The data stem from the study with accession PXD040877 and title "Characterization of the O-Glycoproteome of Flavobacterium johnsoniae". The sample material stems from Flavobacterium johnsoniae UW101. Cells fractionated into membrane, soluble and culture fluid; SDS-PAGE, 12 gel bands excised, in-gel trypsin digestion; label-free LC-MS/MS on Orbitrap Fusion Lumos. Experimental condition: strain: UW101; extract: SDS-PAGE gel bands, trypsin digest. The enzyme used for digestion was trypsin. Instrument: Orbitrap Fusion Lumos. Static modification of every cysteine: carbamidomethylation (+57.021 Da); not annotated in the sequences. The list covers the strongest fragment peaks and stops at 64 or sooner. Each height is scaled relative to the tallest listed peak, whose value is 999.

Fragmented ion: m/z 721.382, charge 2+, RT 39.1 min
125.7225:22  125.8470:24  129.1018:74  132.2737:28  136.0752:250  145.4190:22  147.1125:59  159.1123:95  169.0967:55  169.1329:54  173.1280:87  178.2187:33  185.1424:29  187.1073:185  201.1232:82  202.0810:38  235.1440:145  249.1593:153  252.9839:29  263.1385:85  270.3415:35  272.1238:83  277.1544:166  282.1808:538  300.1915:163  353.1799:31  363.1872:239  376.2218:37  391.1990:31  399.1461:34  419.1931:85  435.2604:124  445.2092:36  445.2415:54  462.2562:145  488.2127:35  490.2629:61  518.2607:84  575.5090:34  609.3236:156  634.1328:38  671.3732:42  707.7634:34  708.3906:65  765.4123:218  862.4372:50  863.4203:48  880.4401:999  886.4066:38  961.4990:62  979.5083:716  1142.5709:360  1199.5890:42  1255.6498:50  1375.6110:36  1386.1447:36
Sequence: VSLYVN[Deamidated]GVFVSEK
Assignment confidence: near certain
Elemental formula: C67H104N14O21
Theoretical neutral mass: 1440.7500 Da
Protein: Regulator of chromosome condensation, RCC1 (Fjoh_1189, A5FKP6)
Observed mass: 1440.749 Da
Order not shown by the fragments: V1-S2, S11-E12
Assigned peaks:
125.7225:22(?)  125.8470:24(?)  129.1018:74(y1-H2O)  132.2737:28(?)  136.0752:250(immonium Y)  145.4190:22(?)  147.1125:59(y1)  159.1123:95(a2)  169.0967:55(b2-H2O)  169.1329:54(?)  173.1280:87(internal SL-CO)  178.2187:33(?)  185.1424:29(?)  187.1073:185(b2)  201.1232:82(internal SL)  202.0810:38(?)  235.1440:145(internal YV-CO)  249.1593:153(internal LY-CO)  252.9839:29(?)  263.1385:85(internal YV)  270.3415:35(?)  272.1238:83(internal VN[Deamidated]G)  277.1544:166(internal LY)  282.1808:538(b3-H2O)  300.1915:163(b3)  353.1799:31(?)  363.1872:239(y3)  376.2218:37(internal LYV)  391.1990:31(?)  399.1461:34(?)  419.1931:85(internal N[Deamidated]GVF)  435.2604:124(?)  445.2092:36(?)  445.2415:54(b4-H2O)  462.2562:145(y4)  488.2127:35(?)  490.2629:61(y9++)  518.2607:84(?)  575.5090:34(?)  609.3236:156(y5)  634.1328:38(?)  671.3732:42(?)  707.7634:34(?)  708.3906:65(y6)  765.4123:218(y7)  862.4372:50(y8-H2O)  863.4203:48(y8-NH3)  880.4401:999(y8)  886.4066:38(?)  961.4990:62(y9-H2O)  979.5083:716(y9)  1142.5709:360(y10)  1199.5890:42(?)  1255.6498:50(y11)  1375.6110:36(?)  1386.1447:36(?)